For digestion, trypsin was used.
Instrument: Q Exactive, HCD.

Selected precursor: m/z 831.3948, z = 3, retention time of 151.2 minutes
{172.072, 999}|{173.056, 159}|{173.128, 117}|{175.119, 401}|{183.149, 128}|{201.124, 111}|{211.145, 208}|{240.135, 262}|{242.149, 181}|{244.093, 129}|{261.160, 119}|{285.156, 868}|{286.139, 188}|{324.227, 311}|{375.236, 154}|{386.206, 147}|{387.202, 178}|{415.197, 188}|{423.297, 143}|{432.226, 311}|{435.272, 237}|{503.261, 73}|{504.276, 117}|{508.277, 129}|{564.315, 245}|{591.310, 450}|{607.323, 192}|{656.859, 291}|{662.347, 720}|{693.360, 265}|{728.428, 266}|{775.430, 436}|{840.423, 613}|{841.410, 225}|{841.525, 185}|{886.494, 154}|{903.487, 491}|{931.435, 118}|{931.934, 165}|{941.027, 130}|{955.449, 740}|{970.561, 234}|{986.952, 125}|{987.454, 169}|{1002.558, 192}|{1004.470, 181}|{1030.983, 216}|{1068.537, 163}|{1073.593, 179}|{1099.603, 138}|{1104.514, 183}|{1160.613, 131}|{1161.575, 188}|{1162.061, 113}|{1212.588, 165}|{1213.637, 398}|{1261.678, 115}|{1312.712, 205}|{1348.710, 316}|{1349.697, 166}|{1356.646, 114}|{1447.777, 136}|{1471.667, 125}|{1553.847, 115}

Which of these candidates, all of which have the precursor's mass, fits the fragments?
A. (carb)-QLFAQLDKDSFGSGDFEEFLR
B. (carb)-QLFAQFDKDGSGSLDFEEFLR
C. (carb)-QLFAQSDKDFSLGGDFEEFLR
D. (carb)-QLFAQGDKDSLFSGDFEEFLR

Option: B; peptide: (carb)-QLFAQFDKDGSGSLDFEEFLR. Matches among the b and y ions: 13 for A, 17 for B, 13 for C and 13 for D.

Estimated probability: 90%
Peak identities: b1 = 172.072, internal DG = 173.056, internal SL-CO = 173.128, y1 = 175.119, internal SL = 201.124, internal LF = 261.160, b2 = 285.156, b3-NH3 = 415.197, b3 = 432.226, y3 = 435.272, b4 = 503.261, y4 = 564.315, y5 = 693.360, y6 = 840.423, y16²⁺ = 931.435, y16²⁺ 13C = 931.934, y7 = 955.449, y17-NH3²⁺ = 986.952, y17-NH3²⁺ 13C = 987.454, y18²⁺ = 1030.983, y8 = 1068.537, y19²⁺ = 1104.514, y10 = 1212.588, y12 = 1356.646, y13 = 1471.667